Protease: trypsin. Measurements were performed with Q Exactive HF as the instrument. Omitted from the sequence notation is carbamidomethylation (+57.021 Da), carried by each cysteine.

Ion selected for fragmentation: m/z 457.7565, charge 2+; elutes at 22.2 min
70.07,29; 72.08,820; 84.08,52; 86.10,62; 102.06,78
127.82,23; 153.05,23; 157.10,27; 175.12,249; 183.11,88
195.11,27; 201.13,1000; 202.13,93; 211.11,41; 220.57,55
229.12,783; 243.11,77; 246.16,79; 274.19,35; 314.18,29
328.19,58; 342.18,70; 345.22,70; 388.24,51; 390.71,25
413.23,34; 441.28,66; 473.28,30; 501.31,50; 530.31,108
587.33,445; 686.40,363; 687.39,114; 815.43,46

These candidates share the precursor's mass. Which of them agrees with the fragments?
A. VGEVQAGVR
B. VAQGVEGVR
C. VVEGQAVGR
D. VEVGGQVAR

Answer D: VEVGGQVAR.

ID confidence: high
Fragment ions: a2 = 201.13 | immonium V = 72.08 | b2 = 229.12 | y6 = 587.33 | y7 = 686.40 | y1 = 175.12 | y5 = 530.31 | a2 M+1 = 202.13 | y2 = 246.16 | immonium E = 102.06 | internal-GGQ = 243.11 | y3 = 345.22 | internal-VGGQ = 342.18 | y3-NH3 = 328.19 | y8 = 815.43 | b2-H2O = 211.11 | y4 = 473.28 | internal-VG = 157.10